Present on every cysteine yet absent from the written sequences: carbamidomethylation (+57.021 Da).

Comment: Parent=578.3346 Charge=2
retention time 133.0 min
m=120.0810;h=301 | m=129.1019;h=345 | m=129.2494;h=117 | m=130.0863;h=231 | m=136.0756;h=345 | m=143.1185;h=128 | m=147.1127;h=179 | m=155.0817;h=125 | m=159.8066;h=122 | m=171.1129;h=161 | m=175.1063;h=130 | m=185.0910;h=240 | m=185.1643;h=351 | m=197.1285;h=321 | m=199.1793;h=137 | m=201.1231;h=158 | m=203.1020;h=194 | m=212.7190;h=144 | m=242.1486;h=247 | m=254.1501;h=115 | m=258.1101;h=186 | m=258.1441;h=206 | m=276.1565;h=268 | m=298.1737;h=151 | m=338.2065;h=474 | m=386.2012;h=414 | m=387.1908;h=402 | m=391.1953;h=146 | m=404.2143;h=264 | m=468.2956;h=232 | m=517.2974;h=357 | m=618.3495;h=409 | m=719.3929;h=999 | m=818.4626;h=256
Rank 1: [-17.0265]-QLLVTTLQEK
ID confidence: very high, 99%
Monoisotopic mass: 1154.6547 Da
Error: -0.0 ppm
Intensity explained: 71%
Backbone bonds with an ion: 7 of 9
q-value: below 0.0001
Protein's organism: Proteus mirabilis
Precursor neutral mass: 1154.655 Da
Order not fixed by the main ion series: Q1-L3
Peak labels: 129.1019 -> y1-H2O, 130.0863 -> y1-NH3, 147.1127 -> y1, 175.1063 -> int TT-CO, 185.0910 -> int TT-H2O, 197.1285 -> a2, 201.1231 -> int VT, 203.1020 -> int TT, 242.1486 -> int LQ, 258.1101 -> int QE, 258.1441 -> y2-H2O, 276.1565 -> y2, 338.2065 -> b3, 386.2012 -> y3-H2O, 387.1908 -> y3-NH3, 404.2143 -> y3, 517.2974 -> y4, 618.3495 -> y5, 719.3929 -> y6, 818.4626 -> y7

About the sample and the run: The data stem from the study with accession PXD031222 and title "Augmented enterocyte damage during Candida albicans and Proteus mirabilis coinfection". Species in the dataset: Candida albicans and Proteus mirabilis HI4320. Sample conditions: strain: HI4320; medium: KBM cell culture medium; treatment: none (unconditioned medium); time: 5 h. Protein digestion was performed with trypsin. Instrument | Q Exactive HF.